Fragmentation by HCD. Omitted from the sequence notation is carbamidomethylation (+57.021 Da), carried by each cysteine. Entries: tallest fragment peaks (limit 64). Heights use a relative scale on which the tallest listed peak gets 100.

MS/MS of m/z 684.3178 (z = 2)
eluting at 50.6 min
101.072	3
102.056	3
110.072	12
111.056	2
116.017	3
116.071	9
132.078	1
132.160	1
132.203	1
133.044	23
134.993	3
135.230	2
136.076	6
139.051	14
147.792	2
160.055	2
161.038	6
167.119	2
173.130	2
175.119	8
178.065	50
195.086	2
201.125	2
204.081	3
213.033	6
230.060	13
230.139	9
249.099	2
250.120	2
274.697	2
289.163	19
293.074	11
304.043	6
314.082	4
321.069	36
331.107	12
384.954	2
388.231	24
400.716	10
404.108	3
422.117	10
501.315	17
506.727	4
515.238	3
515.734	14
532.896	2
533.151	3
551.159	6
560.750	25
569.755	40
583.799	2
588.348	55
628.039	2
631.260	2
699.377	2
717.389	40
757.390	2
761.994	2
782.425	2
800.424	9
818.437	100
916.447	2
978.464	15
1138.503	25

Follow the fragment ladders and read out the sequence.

The neutral mass of the precursor (m/z 684.3178, 2+) is 1366.621 Da.

y ions: C-terminus first, starting mass water plus a proton (19.018):
y1 175.119: +156.101 = R
y2 289.163: +114.044 = N
y3 388.231: +99.068 = V
y4 501.315: +113.084 = L/I
y5 588.348: +87.033 = S
y6 717.389: +129.041 = E
y7 818.437: +101.048 = T
y8 978.464: +160.027 = C(+57.02)
y9 1138.503: +160.039 = C(+57.02)
What remains between the final y ion and the whole peptide (MH+)? 229.13 = maybe K + T, or Q + T; order not shown

Putting the steps together: <gap 229.13>CCTESLVNR. This is not a full sequence. Read L as L or I.

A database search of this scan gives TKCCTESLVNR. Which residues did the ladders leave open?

TK accounts for the 229.13 gap (calc. 229.143).
Calculated mass 1366.633 Da; observed 1366.621 Da.

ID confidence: 90%
Peak labels:
- y7, 818.44
- y5, 588.35
- y6, 717.39
- y9++, 569.76
- int CC, 321.07
- y9-H2O++, 560.75
- y9, 1138.50
- y3, 388.23
- imm. C(cam), 133.04
- y2, 289.16
- y4, 501.32
- y8, 978.46
- int CC-CO, 293.07
- int CCT, 422.12
- y7-H2O++, 400.72
- y7-H2O, 800.42
- y1, 175.12
- int CCTE, 551.16
- int CCT-H2O, 404.11
- imm. E, 102.06
- y6-H2O, 699.38
- int SL, 201.13
- int SL-CO, 173.13